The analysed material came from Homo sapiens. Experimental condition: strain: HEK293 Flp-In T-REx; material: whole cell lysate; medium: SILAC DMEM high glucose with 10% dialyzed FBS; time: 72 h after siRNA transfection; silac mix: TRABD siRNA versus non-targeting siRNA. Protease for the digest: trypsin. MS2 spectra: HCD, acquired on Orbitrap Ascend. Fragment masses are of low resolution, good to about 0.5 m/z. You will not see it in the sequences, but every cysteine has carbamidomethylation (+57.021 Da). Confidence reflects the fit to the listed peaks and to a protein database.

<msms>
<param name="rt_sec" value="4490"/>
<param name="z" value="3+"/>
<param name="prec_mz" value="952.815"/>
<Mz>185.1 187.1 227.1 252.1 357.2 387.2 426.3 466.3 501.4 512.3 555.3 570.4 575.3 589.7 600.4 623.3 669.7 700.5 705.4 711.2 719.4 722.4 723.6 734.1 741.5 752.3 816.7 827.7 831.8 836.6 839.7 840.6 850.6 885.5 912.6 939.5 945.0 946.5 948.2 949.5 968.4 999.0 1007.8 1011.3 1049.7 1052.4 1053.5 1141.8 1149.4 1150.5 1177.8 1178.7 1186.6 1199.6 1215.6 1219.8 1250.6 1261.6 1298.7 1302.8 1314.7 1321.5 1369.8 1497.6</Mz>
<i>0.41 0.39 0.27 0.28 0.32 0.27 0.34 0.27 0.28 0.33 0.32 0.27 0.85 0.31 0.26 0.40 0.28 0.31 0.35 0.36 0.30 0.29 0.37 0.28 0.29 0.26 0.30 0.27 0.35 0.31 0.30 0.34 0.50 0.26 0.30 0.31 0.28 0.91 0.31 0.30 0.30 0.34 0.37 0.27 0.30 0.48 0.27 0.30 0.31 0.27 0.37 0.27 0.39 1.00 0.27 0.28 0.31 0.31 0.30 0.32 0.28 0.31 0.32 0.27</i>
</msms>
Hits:
- GFLQEGDLISAEVQAVFSDGAVSLHTR[Label:13C(6)15N(4)] | 0.90
Modifications: a heavy SILAC label on R27
Formula: C119[13C]6H196N30[15N]4O42
Calculated monoisotopic mass: 2855.4329 Da
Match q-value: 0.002
Source protein: Exosome complex component RRP4 (EXOSC2, Q13868)
Protein's organism: Homo sapiens
Peaks accounted for:
- y1, 185.1
- b2-H2O, 187.1
- b5, 575.3
- y11^2, 600.4
- y5, 623.3
- y6, 722.4
- y8, 850.6
- b18^2, 946.5
- y19^2, 999.0
- y10, 1052.4
- y10 M+1, 1053.5
- y22^2, 1141.8
- y11, 1199.6
- y12, 1298.7
- y13, 1369.8
- y14, 1497.6